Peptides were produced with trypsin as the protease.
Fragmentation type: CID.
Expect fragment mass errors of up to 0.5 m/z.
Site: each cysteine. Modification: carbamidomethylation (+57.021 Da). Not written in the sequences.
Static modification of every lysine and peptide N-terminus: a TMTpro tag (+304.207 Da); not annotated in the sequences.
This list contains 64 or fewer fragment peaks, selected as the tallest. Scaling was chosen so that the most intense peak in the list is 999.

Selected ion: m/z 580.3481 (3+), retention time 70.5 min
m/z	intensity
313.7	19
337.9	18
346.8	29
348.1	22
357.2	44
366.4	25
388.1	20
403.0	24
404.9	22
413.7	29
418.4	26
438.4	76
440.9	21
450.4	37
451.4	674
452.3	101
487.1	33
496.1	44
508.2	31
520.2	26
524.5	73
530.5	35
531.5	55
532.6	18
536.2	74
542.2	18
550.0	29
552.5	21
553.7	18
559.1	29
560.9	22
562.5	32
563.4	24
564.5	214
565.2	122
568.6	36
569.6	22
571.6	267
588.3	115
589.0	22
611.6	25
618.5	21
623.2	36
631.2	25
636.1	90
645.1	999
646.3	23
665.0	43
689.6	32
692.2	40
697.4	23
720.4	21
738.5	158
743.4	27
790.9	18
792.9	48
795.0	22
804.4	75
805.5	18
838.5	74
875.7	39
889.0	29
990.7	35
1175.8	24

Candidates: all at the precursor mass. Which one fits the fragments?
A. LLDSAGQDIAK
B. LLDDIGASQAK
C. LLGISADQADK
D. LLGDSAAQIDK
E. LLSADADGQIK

Option E, LLSADADGQIK. Count of matched b and y ions: 5 for A, 5 for B, 6 for C, 5 for D and 13 for E.

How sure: 99%
Interpreted peaks: 645.1 = b10(2+), 451.4 = y1, 564.5 = y2, 588.3 = b9(2+), 452.3 = y1 isotope, 636.1 = b10-H2O(2+), 438.4 = b6(2+), 524.5 = b8(2+), 531.5 = b2, 875.7 = b6, 990.7 = b7, 689.6 = b4, 346.8 = y3(2+), 418.4 = b1, 1175.8 = b9, 403.0 = b5(2+), 618.5 = b3, 532.6 = b2 isotope